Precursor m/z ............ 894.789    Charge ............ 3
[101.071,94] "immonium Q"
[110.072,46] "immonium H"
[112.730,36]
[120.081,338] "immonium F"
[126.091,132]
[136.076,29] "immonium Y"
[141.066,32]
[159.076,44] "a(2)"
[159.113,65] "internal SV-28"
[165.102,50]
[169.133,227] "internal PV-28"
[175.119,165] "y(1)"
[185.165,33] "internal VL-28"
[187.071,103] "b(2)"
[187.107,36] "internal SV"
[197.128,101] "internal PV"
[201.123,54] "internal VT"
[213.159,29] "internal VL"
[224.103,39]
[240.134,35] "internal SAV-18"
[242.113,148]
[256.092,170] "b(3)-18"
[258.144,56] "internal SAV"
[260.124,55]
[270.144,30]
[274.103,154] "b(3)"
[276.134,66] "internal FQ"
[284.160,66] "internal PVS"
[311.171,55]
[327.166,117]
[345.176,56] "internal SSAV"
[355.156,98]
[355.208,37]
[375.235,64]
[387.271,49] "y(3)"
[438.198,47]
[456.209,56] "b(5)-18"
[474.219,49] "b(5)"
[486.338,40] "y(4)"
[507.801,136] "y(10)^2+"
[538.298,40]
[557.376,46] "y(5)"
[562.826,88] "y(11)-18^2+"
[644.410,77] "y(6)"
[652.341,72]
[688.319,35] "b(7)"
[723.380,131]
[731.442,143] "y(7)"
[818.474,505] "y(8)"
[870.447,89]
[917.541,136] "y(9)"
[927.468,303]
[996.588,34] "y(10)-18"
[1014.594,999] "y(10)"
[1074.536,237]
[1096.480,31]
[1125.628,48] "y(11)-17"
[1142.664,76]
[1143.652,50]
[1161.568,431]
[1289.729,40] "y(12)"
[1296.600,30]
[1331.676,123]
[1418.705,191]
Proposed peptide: ADSVTVDYHK[+43.0058]SFFQPVSSSAVLVR (strong)
Monoisotopic mass: 2681.3449 Da
Explained intensity: 62%
Bonds covered: 14 of 23
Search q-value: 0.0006
Protein match: Pyridoxal-dependent decarboxylase (desA, Q9L072)
Protein's organism: Streptomyces coelicolor

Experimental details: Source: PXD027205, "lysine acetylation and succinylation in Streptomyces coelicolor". The sample material stems from Streptomyces coelicolor. Experimental condition: strain: M145; material: mycelium cells; medium: TSB with 50 mM glucose; time: log phase, 2 days. Cleaved with trypsin. Acquisition: HCD on Q Exactive HF-X.